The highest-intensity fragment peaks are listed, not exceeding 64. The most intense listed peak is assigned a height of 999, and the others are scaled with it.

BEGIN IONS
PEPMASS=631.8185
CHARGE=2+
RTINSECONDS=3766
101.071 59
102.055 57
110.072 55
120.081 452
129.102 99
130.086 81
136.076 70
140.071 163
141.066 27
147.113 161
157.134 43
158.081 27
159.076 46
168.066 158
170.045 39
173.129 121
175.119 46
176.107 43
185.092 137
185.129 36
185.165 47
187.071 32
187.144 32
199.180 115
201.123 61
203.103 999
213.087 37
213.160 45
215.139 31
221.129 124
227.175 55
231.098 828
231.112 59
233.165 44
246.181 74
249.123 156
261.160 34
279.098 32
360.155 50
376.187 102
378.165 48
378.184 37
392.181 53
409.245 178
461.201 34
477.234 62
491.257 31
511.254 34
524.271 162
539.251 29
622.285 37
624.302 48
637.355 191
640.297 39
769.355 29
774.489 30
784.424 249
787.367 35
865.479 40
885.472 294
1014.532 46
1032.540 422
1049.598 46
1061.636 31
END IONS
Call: TEFTFLDYVK, firm, 99%
Mods: none
Elemental formula: C61H87N11O18
Calculated monoisotopic mass: 1261.6231 Da
Explained intensity: 74%
Cleavages seen: 8 of 9
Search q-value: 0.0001
Protein match: Integrin alpha-L (Itgal, P24063)
Position in protein: 201-210
Organism: Mus musculus
Measured neutral mass: 1261.622 Da
Order not shown by the fragments: T1-E2
Labelled peaks: 147.113 (y1), 246.181 (y2), 409.245 (y3), 524.271 (y4), 637.355 (y5), 784.424 (y6), 885.472 (y7), 1032.540 (y8), 231.098 (b2), 378.165 (b3), 129.102 (y1-H2O), 130.086 (y1-NH3), 1014.532 (y8-H2O), 213.087 (b2-H2O), 360.155 (b3-H2O), 461.201 (b4-H2O), 203.103 (a2), 221.129 (internal FT-CO), 231.112 (internal FT-H2O), 233.165 (internal FL-CO), 249.123 (internal FT), 261.160 (internal FL), 279.098 (internal DY), 376.187 (internal FLD), 392.181 (internal LDY), 477.234 (internal TFLD), 539.251 (internal FLDY), 102.055 (Imm-E), 120.081 (Imm-F), 136.076 (Imm-Y)

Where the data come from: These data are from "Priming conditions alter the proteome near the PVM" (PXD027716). Material from Mus musculus was analysed. Experimental condition: strain: T. gondii ME49 expressing GFP and luciferase; material: bone marrow-derived dendritic cells; treatment: Toxoplasma gondii infection; time: 2 h post-infection. The sample was digested using trypsin. Instrument and fragmentation method: Q Exactive HF, HCD.